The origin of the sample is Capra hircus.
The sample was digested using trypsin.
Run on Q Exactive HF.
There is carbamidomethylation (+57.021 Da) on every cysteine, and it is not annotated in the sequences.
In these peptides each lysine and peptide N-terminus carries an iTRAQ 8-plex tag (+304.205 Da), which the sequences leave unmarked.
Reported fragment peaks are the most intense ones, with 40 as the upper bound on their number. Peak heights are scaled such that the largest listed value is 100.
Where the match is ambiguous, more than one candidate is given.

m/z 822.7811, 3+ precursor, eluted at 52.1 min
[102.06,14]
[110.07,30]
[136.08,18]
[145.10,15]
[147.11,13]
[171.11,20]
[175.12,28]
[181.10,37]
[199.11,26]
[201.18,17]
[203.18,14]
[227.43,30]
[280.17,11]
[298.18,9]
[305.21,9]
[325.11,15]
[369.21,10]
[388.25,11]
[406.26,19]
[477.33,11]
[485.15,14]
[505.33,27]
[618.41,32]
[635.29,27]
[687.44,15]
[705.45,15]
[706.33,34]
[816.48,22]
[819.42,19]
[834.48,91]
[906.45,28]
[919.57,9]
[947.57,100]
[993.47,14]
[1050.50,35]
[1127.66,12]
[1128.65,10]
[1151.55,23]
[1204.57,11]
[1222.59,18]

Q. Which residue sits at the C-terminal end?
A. That is arginine (R).

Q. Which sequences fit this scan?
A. TVLSELPTVATGSSLASNVCR
Chance of being right: 90%
Alternative assignments: -

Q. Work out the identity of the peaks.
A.
175.12	y1 +R
635.29	y5
706.33	y6 +A
819.42	y7 +L
906.45	y8 +S
993.47	y9 +S
1050.50	y10 +G
1151.55	y11 +T
1222.59	y12 +A
406.26	b1 +T
505.33	b2 +V
618.41	b3 +L
705.45	b4 +S
834.48	b5 +E
947.57	b6 +L
1204.57	y12-H2O
687.44	b4-H2O
816.48	b5-H2O
1127.66	b8-H2O
477.33	a2
171.11	int. VA
181.10	int. PT-H2O
199.11	int. PT
280.17	int. PTV-H2O
298.18	int. PTV
369.21	int. PTVA
102.06	Imm-E

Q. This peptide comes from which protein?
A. Cullin associated and neddylation dissociated 2 (putative) (CAND2, A0A452F2H5), residues 134 to 154; number of other genes with the same peptide: 3.

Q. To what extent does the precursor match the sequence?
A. The error is +4.5 ppm, given a calculated m/z of 822.7774.

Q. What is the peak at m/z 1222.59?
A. Peak m/z 1222.59 -> y12: the last 12 residues (ATGSSLASNVCR), charge 1+.

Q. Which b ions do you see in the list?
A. b1, b2, b3, b4, b5 and b6.